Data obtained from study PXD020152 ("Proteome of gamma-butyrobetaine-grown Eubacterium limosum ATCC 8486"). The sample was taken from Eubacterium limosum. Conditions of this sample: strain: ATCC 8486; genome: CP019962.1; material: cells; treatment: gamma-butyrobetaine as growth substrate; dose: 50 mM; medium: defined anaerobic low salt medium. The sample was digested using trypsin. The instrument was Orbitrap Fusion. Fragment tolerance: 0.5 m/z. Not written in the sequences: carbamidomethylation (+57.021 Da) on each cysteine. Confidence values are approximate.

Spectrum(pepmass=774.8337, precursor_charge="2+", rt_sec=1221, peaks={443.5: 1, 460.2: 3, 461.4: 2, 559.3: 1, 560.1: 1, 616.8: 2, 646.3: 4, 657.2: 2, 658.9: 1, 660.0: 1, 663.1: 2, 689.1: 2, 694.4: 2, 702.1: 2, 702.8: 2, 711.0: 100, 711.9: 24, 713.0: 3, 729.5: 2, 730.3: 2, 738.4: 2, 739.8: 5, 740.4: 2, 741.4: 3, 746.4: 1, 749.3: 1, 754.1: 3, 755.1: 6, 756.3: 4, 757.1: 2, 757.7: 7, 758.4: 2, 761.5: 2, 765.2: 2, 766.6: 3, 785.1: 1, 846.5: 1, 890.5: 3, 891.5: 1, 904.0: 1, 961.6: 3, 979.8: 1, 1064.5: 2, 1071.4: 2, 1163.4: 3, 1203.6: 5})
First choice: GAPCSDADESVNQAK [0.99]
Mass error: +0.4 ppm
Protein: Toll/interleukin-1 receptor domain-containing protein (B2M23_09290, A0AAC9W2I4)
Location: 20-34
Organism: Eubacterium limosum
Measured neutral mass: 1547.653 Da
Fragment assignments: 711.0 = y(13)²⁺; 1203.6 = b(12); 646.3 = y(6); 961.6 = y(9); 460.2 = y(4); 890.5 = y(8); 1163.4 = y(11); 891.5 = y(8) M+1